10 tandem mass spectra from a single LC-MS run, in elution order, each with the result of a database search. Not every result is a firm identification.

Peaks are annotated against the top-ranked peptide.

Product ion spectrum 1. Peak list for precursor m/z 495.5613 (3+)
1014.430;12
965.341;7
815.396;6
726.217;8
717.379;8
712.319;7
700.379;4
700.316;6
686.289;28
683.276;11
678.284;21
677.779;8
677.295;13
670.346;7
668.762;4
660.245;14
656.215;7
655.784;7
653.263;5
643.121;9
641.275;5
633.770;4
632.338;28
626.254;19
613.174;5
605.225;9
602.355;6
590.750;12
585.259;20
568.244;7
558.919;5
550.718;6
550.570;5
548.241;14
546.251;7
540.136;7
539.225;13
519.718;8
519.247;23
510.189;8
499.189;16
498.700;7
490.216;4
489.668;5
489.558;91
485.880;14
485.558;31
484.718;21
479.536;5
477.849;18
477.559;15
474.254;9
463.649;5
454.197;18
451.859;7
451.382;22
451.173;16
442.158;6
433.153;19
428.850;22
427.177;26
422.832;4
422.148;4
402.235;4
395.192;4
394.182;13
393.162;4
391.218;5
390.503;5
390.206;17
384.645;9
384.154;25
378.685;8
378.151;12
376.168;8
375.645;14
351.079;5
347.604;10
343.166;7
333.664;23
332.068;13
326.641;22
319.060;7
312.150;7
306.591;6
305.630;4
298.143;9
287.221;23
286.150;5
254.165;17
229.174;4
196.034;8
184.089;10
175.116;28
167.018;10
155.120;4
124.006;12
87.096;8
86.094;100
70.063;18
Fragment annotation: 86.094 is L/I immonium, 175.116 is y1, 286.150 is y2-NH3, 298.143 is b3-H2O, 384.154 is y6-H2O++, 384.645 is y6-NH3++, 390.206 is y3, 393.162 is y6++, 427.177 is b7++, 428.850 is y10+++, 442.158 is y7-NH3++, 489.558 is precursor-H2O+++, 519.247 is y4, 519.718 is y8-H2O++, 539.225 is b9-H2O++, 548.241 is b9++, 585.259 is y9++, 632.338 is y5, 633.770 is y10-H2O++, 655.784 is b11++, 677.295 is y11-H2O++, 677.779 is y11-NH3++, 686.289 is y11++
Peptide call: LSDLRDDLESQR plus a calcium ion in place of two protons (+37.947 Da), site not determined
Certainty: 90%

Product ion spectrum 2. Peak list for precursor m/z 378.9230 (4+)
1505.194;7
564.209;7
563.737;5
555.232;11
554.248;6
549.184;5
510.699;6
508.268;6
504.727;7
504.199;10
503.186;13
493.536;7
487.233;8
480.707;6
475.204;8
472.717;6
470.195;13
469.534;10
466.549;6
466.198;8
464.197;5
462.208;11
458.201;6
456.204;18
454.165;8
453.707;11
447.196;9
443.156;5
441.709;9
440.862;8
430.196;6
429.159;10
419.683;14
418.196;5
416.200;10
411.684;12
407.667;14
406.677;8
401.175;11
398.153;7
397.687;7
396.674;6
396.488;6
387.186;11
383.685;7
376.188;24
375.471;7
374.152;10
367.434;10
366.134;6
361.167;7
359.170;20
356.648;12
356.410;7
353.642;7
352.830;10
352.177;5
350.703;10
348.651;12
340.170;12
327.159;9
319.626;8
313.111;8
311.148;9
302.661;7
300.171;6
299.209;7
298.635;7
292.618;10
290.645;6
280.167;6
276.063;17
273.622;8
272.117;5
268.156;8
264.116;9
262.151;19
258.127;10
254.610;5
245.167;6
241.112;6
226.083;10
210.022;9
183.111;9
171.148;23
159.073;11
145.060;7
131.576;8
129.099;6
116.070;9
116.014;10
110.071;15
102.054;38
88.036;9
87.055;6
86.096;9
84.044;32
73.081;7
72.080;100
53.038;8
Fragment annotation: 72.080 is V immonium, 84.044 is E-H2O immonium, 86.096 is L/I immonium, 87.055 is N immonium, 102.054 is E immonium, 131.576 is y2++, 262.151 is y2, 264.116 is y4++, 276.063 is b2, 292.618 is y5++, 359.170 is y3-NH3, 376.188 is y3, 406.677 is y7++, 447.196 is y8-H2O++, 456.204 is y8++, 503.186 is b5, 554.248 is y11-NH3++
Peptide call: DC(+57.02)LGGVVVEGENSR, carrying a sodium ion in place of a proton (+21.982 Da) at an undetermined site
Certainty: 90%

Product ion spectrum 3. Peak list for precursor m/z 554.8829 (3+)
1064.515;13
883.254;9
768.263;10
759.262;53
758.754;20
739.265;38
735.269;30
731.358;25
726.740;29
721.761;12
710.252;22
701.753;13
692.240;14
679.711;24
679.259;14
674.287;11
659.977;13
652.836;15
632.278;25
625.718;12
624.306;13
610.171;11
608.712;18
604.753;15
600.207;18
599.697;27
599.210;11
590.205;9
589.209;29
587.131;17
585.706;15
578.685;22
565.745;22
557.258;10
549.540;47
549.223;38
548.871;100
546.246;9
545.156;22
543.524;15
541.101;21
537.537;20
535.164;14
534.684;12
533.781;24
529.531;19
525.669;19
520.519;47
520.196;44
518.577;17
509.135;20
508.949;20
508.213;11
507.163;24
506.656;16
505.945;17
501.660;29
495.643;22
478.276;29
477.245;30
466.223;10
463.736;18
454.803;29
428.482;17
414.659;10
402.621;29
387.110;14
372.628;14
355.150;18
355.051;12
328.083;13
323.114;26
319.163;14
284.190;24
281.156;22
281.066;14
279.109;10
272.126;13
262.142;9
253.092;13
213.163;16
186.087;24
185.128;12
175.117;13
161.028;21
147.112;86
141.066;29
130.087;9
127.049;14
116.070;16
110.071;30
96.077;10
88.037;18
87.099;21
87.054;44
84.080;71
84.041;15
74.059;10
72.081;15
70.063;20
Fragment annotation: no assignments
Peptide call: no peptide assigned

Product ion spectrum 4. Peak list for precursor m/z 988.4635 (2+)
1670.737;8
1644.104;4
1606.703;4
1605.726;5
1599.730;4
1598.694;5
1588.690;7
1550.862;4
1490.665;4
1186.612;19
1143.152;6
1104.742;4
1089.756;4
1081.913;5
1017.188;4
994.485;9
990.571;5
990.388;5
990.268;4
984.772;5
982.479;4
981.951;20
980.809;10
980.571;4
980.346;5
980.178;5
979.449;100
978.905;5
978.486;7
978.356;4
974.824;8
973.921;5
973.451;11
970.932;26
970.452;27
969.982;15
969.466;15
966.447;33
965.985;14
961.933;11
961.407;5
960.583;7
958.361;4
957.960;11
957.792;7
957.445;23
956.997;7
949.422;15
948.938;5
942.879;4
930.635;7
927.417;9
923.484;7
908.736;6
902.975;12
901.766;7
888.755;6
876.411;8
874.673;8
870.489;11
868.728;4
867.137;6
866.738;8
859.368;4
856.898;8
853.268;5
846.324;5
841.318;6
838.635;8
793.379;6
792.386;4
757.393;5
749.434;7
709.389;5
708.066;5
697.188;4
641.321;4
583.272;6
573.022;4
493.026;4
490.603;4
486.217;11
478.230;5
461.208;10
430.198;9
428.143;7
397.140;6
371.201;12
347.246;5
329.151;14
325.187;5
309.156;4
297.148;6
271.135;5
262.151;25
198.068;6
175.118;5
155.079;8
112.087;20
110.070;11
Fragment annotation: 112.087 is R-NH3 immonium, 175.118 is y1, 262.151 is y2, 371.201 is b3, 461.208 is y4-NH3, 478.230 is y4, 792.386 is y7, 979.449 is precursor-H2O++, 1490.665 is y13, 1588.690 is y14-NH3, 1599.730 is b14, 1605.726 is y14
Peptide call: VRDDGLYVLDVSQTDSR with a potassium ion in place of a proton (+37.956 Da) (unlocalised)
Certainty: 30%

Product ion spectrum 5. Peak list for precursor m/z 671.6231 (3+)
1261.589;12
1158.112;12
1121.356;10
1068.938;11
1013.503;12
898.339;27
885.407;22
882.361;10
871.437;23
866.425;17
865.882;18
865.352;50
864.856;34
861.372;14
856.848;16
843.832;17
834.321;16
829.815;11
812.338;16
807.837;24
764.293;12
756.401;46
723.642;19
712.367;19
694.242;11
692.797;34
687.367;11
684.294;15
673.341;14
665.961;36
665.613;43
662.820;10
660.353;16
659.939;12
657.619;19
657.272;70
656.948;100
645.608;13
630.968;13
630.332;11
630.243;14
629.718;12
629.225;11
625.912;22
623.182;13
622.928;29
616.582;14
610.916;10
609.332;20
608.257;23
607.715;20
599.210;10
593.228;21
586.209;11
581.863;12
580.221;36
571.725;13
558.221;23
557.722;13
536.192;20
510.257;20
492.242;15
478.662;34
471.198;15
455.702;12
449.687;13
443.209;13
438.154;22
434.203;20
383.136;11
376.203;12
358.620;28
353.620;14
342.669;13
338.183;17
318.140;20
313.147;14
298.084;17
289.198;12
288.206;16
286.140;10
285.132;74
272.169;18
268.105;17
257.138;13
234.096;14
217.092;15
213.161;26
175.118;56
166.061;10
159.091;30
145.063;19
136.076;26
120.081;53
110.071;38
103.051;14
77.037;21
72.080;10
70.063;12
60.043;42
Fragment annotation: 72.080 is V immonium, 110.071 is H immonium, 120.081 is F immonium, 136.076 is Y immonium, 175.118 is y1, 257.138 is a2, 285.132 is b2, 338.183 is y2, 510.257 is y4, 536.192 is b9++, 609.332 is y5, 623.182 is b5, 629.225 is b11++, 665.613 is precursor-H2O+++, 694.242 is b12-NH3++, 756.401 is y6, 807.837 is y14++, 829.815 is b15-NH3++, 864.856 is y15++, 865.352 is y15++ M+1, 871.437 is y7, 1013.503 is y9
Peptide call: FHNGEEFTAADFVATYR, carrying a calcium ion in place of two protons (+37.947 Da) at an undetermined site
Certainty: 90%

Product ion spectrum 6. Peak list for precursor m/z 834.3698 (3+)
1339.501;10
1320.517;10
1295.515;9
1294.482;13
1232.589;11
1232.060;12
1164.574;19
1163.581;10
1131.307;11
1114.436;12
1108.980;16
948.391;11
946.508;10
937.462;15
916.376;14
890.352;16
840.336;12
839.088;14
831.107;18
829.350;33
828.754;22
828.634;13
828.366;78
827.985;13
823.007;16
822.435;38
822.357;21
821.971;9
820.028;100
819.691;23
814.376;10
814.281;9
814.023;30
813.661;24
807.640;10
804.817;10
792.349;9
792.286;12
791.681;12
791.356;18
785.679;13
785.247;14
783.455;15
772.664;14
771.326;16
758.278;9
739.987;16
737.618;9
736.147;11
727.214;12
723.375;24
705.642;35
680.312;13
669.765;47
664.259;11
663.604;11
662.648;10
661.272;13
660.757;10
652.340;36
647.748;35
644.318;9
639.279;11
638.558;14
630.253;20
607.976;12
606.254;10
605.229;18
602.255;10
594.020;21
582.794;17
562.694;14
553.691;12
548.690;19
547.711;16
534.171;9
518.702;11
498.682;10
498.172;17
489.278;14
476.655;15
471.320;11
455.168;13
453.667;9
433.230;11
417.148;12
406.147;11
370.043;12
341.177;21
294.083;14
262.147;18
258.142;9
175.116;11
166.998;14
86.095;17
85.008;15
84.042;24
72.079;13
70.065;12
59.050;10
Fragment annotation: 70.065 is P immonium, 72.079 is V immonium, 86.095 is L/I immonium, 175.116 is y1, 258.142 is int. GVT, 489.278 is y4, 498.172 is b9++, 553.691 is b10-H2O++, 562.694 is b10++, 652.340 is y5, 660.757 is b12-H2O++, 669.765 is b12++, 723.375 is y6, 822.435 is y7, 828.366 is precursor-H2O+++, 840.336 is b15++, 916.376 is b17-H2O++, 937.462 is y8, 1163.581 is y10, 1320.517 is b12-H2O
Peptide call: EGVTFHNGDELTPEDVAYSINR and a calcium ion in place of two protons (+37.947 Da), position not fixed by the fragments
Certainty: 40%

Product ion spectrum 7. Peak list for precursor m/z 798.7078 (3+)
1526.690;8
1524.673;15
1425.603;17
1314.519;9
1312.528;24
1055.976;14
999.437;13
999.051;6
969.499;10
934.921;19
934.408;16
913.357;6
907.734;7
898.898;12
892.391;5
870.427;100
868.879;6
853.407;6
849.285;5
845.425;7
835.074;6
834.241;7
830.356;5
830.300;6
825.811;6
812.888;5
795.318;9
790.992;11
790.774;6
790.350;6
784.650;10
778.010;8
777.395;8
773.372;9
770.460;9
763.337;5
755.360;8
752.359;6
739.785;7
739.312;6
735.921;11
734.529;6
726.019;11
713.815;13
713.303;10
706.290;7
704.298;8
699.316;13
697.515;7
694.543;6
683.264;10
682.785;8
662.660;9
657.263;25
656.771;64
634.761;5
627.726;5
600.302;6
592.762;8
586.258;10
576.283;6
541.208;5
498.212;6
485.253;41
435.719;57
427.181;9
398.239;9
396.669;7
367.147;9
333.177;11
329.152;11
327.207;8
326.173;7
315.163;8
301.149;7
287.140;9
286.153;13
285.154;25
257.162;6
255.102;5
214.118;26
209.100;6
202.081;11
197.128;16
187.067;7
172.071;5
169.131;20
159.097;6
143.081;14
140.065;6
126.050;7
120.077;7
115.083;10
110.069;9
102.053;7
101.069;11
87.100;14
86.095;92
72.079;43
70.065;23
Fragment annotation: 70.065 is P immonium, 72.079 is V immonium, 86.095 is L/I immonium, 87.100 is L/I immonium M+1, 102.053 is E immonium, 143.081 is b2, 169.131 is int. VP-CO, 197.128 is int. VP, 214.118 is b3, 257.162 is a4, 285.154 is b4, 329.152 is y3-H2O, 398.239 is b5, 435.719 is y8++, 485.253 is y9++, 752.359 is b9-H2O, 755.360 is y7-H2O, 773.372 is y7, 853.407 is y8-NH3, 870.427 is y8, 898.898 is y16++, 934.408 is y17++, 969.499 is y9, 1312.528 is b13, 1425.603 is b14, 1524.673 is b15
Peptide call: AAAAIEAGDFDEEIVPVETPDGR, carrying a sodium ion in place of a proton (+21.982 Da) at an undetermined site
Certainty: 90%

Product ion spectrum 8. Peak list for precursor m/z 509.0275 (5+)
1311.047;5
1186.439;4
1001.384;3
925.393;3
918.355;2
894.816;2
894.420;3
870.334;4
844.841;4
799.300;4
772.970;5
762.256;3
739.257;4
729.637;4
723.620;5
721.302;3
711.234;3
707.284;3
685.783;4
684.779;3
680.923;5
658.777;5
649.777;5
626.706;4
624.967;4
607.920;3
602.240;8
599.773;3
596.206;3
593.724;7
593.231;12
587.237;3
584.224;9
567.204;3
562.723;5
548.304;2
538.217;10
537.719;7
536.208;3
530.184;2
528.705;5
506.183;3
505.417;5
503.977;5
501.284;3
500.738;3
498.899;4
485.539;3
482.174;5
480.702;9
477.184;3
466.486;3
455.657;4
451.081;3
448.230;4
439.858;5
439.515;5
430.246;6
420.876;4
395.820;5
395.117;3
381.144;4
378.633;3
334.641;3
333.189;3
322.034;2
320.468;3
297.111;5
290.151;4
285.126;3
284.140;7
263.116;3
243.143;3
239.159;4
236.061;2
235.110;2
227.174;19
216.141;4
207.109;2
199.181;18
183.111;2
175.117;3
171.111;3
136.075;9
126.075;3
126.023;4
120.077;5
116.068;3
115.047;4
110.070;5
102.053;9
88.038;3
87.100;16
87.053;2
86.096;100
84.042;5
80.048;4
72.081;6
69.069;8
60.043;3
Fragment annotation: 60.043 is S immonium, 86.096 is L/I immonium, 87.100 is L/I immonium M+1, 110.070 is H immonium, 136.075 is Y immonium, 199.181 is a2, 207.109 is y3-NH3++, 227.174 is b2, 235.110 is int. AY, 284.140 is int. PW, 333.189 is y2, 430.246 is y3, 501.284 is y4, 505.417 is precursor-H2O^5, 528.705 is y9-H2O++, 537.719 is y9++, 593.231 is y10-H2O++, 593.724 is y10-NH3++, 602.240 is y10++, 649.777 is y11-H2O++, 658.777 is y11++, 707.284 is y12-H2O++, 1186.439 is y10-NH3
Peptide call: LLEAGDHWTSDIEDGEAYAPWK and a potassium ion in place of a proton (+37.956 Da), position not fixed by the fragments
Certainty: 40%

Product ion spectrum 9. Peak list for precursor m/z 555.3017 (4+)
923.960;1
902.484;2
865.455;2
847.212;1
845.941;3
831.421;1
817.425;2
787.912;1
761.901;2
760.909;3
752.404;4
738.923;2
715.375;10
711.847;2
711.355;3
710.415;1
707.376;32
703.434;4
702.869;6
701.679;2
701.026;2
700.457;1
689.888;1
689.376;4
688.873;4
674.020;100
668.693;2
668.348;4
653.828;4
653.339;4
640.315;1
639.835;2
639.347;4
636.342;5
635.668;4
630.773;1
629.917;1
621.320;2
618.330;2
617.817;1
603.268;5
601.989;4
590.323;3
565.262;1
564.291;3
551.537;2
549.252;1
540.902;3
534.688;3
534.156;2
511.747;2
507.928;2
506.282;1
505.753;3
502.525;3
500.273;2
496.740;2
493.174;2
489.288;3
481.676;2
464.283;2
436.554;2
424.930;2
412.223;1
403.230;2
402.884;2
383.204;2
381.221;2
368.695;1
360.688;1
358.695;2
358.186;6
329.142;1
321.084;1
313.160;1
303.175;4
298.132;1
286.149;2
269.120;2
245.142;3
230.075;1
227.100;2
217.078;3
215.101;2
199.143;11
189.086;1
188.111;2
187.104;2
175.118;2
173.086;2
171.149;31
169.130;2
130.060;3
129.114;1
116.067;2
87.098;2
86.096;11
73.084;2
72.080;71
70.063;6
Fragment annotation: no assignments
Peptide call: unknown

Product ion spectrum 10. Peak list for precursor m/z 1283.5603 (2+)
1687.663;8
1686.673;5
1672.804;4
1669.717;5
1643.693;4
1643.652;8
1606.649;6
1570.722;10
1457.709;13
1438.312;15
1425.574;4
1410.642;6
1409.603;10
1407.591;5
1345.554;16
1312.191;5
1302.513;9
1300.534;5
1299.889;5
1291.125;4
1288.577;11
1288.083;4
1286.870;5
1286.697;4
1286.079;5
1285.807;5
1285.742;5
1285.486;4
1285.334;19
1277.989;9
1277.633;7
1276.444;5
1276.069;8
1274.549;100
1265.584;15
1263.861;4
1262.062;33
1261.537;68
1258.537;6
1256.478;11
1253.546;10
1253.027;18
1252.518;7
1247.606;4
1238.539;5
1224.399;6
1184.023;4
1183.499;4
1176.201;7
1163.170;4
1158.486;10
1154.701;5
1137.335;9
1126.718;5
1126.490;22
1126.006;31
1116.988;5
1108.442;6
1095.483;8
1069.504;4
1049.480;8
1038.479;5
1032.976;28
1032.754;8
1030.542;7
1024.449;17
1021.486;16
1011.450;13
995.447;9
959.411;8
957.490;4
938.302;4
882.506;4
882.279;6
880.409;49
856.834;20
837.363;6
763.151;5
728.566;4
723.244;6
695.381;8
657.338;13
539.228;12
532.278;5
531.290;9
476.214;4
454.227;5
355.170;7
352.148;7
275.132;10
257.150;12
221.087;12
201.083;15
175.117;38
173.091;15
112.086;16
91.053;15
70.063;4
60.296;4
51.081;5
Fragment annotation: no assignments
Peptide call: unidentified

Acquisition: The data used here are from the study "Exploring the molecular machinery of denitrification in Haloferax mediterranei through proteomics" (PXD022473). Biological source: Haloferax mediterranei ATCC 33500. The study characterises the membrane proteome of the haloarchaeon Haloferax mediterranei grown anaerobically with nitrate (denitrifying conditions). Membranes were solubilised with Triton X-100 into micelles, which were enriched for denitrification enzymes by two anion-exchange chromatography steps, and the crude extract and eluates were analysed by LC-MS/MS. Recorded for this sample: strain: R-4 (ATCC 33500); material: membrane fraction (detergent micelles); genotype: wild type; treatment: anaerobic with 50 mM nitrate (denitrifying); time: 6 days anaerobic incubation; medium: 20% salt water with 0.5% yeast extract; extract: Triton X-100 solubilised membrane proteins; method: reversed-phase peptide LC, positive ESI QTOF, Auto MS/MS. Enzyme: trypsin. How were the ions fragmented? By CID.